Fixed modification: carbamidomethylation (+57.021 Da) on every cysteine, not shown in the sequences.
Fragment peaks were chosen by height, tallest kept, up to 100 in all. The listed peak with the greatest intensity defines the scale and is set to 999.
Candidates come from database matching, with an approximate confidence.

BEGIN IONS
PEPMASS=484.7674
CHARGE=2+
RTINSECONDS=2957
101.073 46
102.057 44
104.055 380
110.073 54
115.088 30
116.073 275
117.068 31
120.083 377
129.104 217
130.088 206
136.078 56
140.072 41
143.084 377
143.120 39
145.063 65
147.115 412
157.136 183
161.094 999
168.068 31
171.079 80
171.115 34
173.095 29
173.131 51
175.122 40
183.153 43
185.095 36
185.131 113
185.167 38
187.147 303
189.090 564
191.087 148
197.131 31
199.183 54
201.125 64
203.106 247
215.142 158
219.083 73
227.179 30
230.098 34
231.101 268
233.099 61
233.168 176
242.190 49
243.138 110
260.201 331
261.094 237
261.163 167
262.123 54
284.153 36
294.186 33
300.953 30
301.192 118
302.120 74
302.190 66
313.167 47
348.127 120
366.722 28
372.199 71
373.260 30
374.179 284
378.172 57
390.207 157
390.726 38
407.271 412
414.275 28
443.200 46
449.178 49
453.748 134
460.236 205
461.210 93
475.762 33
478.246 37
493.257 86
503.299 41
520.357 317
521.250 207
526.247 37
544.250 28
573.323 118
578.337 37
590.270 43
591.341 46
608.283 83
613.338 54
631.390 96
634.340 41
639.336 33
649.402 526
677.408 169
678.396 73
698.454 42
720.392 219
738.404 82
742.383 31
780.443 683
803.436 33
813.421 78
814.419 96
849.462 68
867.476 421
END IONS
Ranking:
#1 TSMEIFIK	0.99
Modified residues: none | Share of listed intensity explained: 63% | Backbone bonds with an ion: 7 of 7 | Taxon: Brochothrix thermosphacta | Measured neutral mass: 967.520 Da
Fragment ions:
102.057  imm(E)
104.055  imm(M)
120.083  imm(F)
129.104  y1-H2O
130.088  y1-NH3
147.115  y1
161.094  a2
171.079  b2-H2O
189.090  b2
191.087  internal-SM-CO
215.142  internal-EI-CO
219.083  internal-SM
233.099  internal-ME-CO
233.168  internal-IF-CO
242.190  y2-H2O
243.138  internal-EI
260.201  y2
261.094  internal-ME
261.163  internal-IF
302.120  b3-H2O
348.127  internal-SME
372.199  internal-EIF-H2O
374.179  internal-MEI
390.207  internal-EIF
390.726  y6^2
407.271  y3
449.178  b4
461.210  internal-SMEI
475.762  parent-H2O^2
520.357  y4
521.250  internal-MEIF
544.250  b5-H2O
631.390  y5-H2O
649.402  y5
780.443  y6
849.462  y7-H2O
867.476  y7

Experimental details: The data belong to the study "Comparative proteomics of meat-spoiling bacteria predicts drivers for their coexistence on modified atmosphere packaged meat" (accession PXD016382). The sample: material: bacterial cells; medium: meat simulation medium; time: exponential growth phase. The digest was prepared with trypsin. MS2 spectra: HCD, acquired on Q Exactive HF-X.